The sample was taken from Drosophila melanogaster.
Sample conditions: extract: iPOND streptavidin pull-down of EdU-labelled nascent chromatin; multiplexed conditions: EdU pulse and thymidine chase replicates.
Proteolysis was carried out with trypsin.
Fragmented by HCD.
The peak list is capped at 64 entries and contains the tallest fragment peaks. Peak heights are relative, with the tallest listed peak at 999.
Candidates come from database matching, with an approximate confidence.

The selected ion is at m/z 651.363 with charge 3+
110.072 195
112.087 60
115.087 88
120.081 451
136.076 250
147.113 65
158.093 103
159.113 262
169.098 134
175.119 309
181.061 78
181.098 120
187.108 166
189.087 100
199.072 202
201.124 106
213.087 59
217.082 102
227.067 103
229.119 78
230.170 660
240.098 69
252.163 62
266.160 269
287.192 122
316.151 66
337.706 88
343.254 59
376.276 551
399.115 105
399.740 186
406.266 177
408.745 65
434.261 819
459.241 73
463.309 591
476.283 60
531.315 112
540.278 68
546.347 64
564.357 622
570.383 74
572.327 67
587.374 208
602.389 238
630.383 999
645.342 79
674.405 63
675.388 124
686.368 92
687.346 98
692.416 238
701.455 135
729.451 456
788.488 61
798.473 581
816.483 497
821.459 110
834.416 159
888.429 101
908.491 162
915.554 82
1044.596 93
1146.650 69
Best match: [TMT6plex]-GFPVVSVESEQTSK[TMT6plex] (0.99)
Calculated monoisotopic mass: 1951.0668 Da | Explained intensity: 73% | Cleavages seen: 13 of 13 | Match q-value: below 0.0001 | Precursor neutral mass: 1951.067 Da | Residues whose order the peaks leave open: none
Peak annotations: 120.081 is immonium F, 159.113 is VS-CO internal, 169.098 is VS-H2O internal, 187.108 is VS internal, 189.087 is TS internal, 199.072 is ES-H2O internal, 201.124 is VE-CO internal, 217.082 is ES internal, 229.119 is VE internal, 230.170 is intact tag, 287.192 is b1, 316.151 is SVE internal, 337.706 is y4-H2O^2, 376.276 is y1, 406.266 is a2, 434.261 is b2, 463.309 is y2, 531.315 is b3, 546.347 is y3-H2O, 564.357 is y3, 602.389 is a4, 630.383 is b4, 674.405 is y4-H2O, 675.388 is y4-NH3, 692.416 is y4, 701.455 is a5, 729.451 is b5, 788.488 is a6, 798.473 is b6-H2O, 816.483 is b6, 821.459 is y5, 908.491 is y6, 915.554 is b7, 1044.596 is b8